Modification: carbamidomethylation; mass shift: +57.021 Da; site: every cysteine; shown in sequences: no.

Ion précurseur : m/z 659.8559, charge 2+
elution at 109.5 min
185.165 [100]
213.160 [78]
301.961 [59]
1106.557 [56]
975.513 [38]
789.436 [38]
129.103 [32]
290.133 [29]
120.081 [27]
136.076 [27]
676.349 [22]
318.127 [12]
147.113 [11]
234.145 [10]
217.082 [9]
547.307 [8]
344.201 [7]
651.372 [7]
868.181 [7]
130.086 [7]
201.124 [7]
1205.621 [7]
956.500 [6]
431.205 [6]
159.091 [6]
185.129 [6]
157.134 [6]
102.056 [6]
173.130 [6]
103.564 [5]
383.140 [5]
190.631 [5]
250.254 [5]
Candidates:
* IVMWLEELASK	very strong, 99%
Modifications: none
Calculated mass: 1317.7003 Da
Intensity explained: 72%
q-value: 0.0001
Measured neutral mass: 1317.697 Da
Assigned peaks: imm E (102.056), y1-H2O+ (129.103), y1-NH3+ (130.086), y1+ (147.113), internal LA-CO (157.134), imm W (159.091), internal LA (185.129), a2+ (185.165), b2+ (213.160), y2+ (234.145), internal MW-CO (290.133), internal MW (318.127), b3+ (344.201), y5+ (547.307), y6+ (676.349), y7+ (789.436), y8+ (975.513), y9+ (1106.557), y10+ (1205.621)

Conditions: Biological source: Arabidopsis thaliana. Sample conditions: strain: Columbia-0; genotype: wild type. The proteins underwent trypsin digestion. Data were collected with HCD fragmentation on Q Exactive HF.